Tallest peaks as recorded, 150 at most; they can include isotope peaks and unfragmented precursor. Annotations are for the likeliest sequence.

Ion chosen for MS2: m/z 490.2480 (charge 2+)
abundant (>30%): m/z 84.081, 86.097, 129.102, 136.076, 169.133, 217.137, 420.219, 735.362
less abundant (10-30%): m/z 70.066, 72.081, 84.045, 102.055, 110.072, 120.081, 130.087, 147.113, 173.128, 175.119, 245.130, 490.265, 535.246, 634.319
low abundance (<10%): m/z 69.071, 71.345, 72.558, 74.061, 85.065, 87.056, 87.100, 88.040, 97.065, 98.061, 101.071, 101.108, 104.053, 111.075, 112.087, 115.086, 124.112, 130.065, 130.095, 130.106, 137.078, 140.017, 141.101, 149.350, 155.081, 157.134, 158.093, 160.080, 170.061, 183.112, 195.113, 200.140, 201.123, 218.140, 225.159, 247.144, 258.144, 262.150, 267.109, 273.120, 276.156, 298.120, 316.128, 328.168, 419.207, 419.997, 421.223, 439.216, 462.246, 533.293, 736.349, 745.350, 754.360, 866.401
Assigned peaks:
m/z 175.119: y1
m/z 262.150: y2
m/z 420.219: y4
m/z 535.246: y5
m/z 634.319: y6
m/z 735.362: y7
m/z 866.401: y8
m/z 245.130: b2
m/z 158.093: y1-NH3
m/z 328.168: b3-H2O
m/z 217.137: a2
m/z 173.128: internal-TV-CO
m/z 183.112: internal-TV-H2O
m/z 201.123: internal-TV
m/z 72.081: immonium V
m/z 74.061: immonium T
m/z 86.097: immonium L/I
m/z 88.040: immonium D
m/z 104.053: immonium M
m/z 112.087: immonium R-NH3
m/z 87.100: immonium L/I iso1
m/z 218.140: a2 iso1
m/z 421.223: y4 iso1
Possible sequences:
1. IMTVDGTSR	99%
Modified residues: none | Elemental formula: C39H70N12O15S | Theoretical neutral mass: 978.4804 Da | Precursor mass error: +1.0 ppm | Matched intensity: 44% | Backbone bonds with an ion: 7 of 8 | Neutral mass: 978.481 Da

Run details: The proteins were cleaved with trypsin. Mass spectrometer Q Exactive, fragmentation HCD.